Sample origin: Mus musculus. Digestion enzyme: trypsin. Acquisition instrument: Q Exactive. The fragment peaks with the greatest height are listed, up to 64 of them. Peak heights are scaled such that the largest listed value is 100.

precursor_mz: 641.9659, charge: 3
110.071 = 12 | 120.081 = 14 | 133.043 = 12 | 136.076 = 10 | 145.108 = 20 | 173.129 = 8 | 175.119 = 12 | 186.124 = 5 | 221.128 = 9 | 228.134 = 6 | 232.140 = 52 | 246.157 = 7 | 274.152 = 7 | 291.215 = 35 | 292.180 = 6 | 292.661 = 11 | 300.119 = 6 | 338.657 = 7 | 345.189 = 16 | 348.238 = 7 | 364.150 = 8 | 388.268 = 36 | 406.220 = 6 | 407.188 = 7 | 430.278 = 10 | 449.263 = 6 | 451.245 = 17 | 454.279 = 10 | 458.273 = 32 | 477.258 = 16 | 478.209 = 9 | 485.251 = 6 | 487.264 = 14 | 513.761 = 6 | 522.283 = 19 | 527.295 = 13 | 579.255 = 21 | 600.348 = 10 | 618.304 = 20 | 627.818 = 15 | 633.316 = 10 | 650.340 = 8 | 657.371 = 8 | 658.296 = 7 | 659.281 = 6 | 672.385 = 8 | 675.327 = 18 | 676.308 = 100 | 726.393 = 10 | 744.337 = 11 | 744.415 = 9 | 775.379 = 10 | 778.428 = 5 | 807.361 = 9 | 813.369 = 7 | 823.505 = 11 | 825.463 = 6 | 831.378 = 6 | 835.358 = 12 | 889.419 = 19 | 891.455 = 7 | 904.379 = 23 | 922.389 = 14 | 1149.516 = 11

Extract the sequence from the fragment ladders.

Precursor m/z 641.9659, charge 3+, neutral mass 1922.876 Da.

Starting from water plus a proton (19.018), the y series reads from the C-terminus:
y1 175.119: +156.101 = R
y2 232.140: +57.021 = G
y4 478.209: +246.069 = possibly D + M (order not shown)
y5 579.255: +101.046 = T
y6 676.308: +97.053 = P
y7 775.379: +99.071 = V
y8 889.419: +114.040 = N
End of the y ladder to MH+: 1034.46 = an open gap

b series, N-terminal end first, starting from the mass of a proton (1.007):
b1 274.152: +273.145 = E with the terminal +144.10
b2 345.189: +71.037 = A
b3 458.273: +113.084 = L/I
b4 618.304: +160.031 = C(+57.02)
b5 675.327: +57.023 = G
b6 835.358: +160.031 = C(+57.02)
b7 922.389: +87.031 = S
b9 1149.516: +227.127 = possibly A + R, or L/I + N, or Q + V (order not shown)

Between the cleavages of b 922.389 and y 889.419, by the precursor mass: 113.08 = L/I

Combined: [+144.1021]-EALC[+57.0215]GC[+57.0215]SLNVPT[gap 246.069]GR. These steps give only the mass of each gap. L is written for L/I.

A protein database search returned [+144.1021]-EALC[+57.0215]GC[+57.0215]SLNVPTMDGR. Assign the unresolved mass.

246.069 = MD (calculated 246.067)
Its calculated mass is 1922.877 Da, and the precursor gives 1922.876.

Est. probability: 0.99
Ion assignments: y1 (175.119); y2 (232.140); y4 (478.209); y5 (579.255); y6 (676.308); y6++ (338.657); y7 (775.379); y8 (889.419); b1 (274.152); b2 (345.189); b3 (458.273); b4 (618.304); b5 (675.327); b6 (835.358); b7 (922.389); b9 (1149.516); y6-H2O (658.296); y6-NH3 (659.281); b7-H2O (904.379); a1 (246.157); a3 (430.278); a6 (807.361); internal LN (228.134); imm. C(cam) (133.043); cleaved tag (145.108)